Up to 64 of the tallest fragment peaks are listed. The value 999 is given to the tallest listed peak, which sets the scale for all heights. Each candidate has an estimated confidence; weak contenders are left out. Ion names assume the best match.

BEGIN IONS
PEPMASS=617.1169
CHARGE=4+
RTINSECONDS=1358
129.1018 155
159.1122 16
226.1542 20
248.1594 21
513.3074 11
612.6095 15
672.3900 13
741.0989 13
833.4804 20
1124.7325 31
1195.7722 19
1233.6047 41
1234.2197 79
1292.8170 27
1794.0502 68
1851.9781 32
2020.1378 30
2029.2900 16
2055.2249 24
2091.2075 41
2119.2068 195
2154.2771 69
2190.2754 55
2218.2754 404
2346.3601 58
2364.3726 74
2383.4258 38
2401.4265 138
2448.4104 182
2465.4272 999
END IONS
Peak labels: precursor at 2465.4272, b19 at 2218.2754, b18 at 2119.2068, b19-CH4SO at 2154.2771, b15 at 1794.0502, b20 at 2346.3601, a19 at 2190.2754, a18 at 2091.2075, b9 at 1124.7325, b17 at 2020.1378, b11 at 1292.8170, y2 at 248.1594, b14++ at 833.4804, b10 at 1195.7722, precursor-H2O++++ at 612.6095, y6 at 672.3900
Likeliest peptide: KRLRKAKKDAPPM(+15.99)EKPEVVKT [probable, 90%]
Mods: oxidation on M13 | Chemical formula: C108H193N33O30S | Monoisotopic mass: 2464.4312 Da | Mass error: +3.0 ppm | Bond coverage: 9 of 20 | Source protein: Small ribosomal subunit protein uS19 (RPS15, Q56K10) | Species: Bos taurus | Measured neutral mass: 2464.438 Da | Order taken from the database: K1-D9, P12-E14, P16-E17

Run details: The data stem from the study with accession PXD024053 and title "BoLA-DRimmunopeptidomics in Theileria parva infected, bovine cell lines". Derived from Bos taurus. The peptides went into the measurement without being digested by a protease.